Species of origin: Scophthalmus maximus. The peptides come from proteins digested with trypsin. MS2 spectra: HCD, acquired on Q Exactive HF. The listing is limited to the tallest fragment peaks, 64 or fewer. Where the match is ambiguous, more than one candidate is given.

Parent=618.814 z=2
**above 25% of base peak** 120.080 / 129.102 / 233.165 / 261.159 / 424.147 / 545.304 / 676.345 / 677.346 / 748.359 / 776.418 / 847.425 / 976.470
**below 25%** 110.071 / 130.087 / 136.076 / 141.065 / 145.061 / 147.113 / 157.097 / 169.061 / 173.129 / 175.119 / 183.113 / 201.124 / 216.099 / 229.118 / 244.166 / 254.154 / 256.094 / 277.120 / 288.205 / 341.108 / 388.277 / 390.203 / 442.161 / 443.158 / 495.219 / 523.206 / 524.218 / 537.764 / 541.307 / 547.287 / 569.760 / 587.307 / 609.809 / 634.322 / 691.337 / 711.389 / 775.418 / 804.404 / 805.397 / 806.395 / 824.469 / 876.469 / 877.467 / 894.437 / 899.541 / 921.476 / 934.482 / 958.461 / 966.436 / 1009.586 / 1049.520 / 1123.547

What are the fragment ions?
immonium F = 120.080, internal-VG-CO = 129.102, internal-GS = 145.061, internal-VG = 157.097, y1+ = 175.119, internal-EV-CO = 201.124, internal-EV = 229.118, a2+ = 233.165, b2+ = 261.159, internal-FE = 277.120, b3+ = 390.203, y5+ = 547.287, precursor-H2O++ = 609.809, y6+ = 634.322, y7+ = 691.337, y8+ = 748.359, y9+ = 847.425, y10-H2O+ = 958.461, y10+ = 976.470, y11+ = 1123.547

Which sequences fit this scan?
{"LFEVGGSPSSTR": "secure, 99%"}

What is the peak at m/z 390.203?
m/z 390.203 corresponds to b3+, i.e. the first 3 residues (LFE), charge 1+.